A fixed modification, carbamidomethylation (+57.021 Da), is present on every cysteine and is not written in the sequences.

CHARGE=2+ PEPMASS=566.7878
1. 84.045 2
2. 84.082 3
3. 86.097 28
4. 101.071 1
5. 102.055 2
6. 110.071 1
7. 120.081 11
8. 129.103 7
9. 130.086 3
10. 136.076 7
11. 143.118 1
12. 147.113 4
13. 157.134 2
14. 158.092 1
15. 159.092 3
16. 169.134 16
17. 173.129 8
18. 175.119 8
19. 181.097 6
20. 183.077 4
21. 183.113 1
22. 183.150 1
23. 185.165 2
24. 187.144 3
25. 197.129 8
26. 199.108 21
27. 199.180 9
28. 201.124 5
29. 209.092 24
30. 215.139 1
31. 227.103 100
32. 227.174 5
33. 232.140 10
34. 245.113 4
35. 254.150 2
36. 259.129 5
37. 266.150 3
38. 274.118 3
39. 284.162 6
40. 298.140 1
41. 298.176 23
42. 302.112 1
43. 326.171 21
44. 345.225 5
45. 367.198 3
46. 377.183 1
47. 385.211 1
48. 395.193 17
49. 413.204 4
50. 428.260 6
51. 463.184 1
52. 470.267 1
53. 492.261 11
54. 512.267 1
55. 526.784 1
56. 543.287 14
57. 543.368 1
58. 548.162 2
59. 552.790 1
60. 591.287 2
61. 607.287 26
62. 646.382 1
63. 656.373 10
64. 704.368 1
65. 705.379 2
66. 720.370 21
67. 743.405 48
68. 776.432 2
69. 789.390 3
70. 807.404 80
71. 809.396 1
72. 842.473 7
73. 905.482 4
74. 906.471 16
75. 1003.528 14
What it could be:
  [+27.9949]-TPVSLDM[+15.9949]LGR - 0.85
Mods: formylation on the N-terminus and oxidation on M7; Precursor mass error: +1.4 ppm; Matched intensity: 83%; Cleavages seen: 9 of 9; Residues whose order the peaks leave open: none
Assigned peaks: b(2) = 227.103, y(7) = 807.404, y(7)-CH4SO = 743.405, imm. L/I = 86.097, y(5) = 607.287, b(2)-H2O = 209.092, a(3) = 298.176, y(6) = 720.370, b(3) = 326.171, a(2) = 199.108, b(4)-H2O = 395.193, int(PV-CO) = 169.134, y(8) = 906.471, y(9) = 1003.528, y(5)-CH4SO = 543.287, y(4) = 492.261, y(6)-CH4SO = 656.373, y(2) = 232.140, y(1) = 175.119, int(PV) = 197.129, int(SL-CO) = 173.129, y(8)-CH4SO = 842.473, y(4)-CH4SO = 428.260, int(PVS) = 284.162, int(SL) = 201.124, y(3) = 345.225, b(4) = 413.204, int(PVS-H2O) = 266.150, y(7)-H2O = 789.390, a(1) = 102.055, int(SLDM[+15.9949]) = 463.184, y(1)-NH3 = 158.092, a(4) = 385.211, int(SL-H2O) = 183.113

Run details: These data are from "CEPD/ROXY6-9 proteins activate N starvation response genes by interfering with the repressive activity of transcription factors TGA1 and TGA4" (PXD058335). The material is from Arabidopsis thaliana. Experimental condition: strain: Col-0; material: root; treatment: biotin 150 µM, 1 h; extract: streptavidin pull-down of biotinylated proteins. Digestion protease: trypsin. Acquisition instrument: Q Exactive HF. These are deconvoluted peaks, so an ion of higher charge, the precursor included, can appear at its 1+ m/z.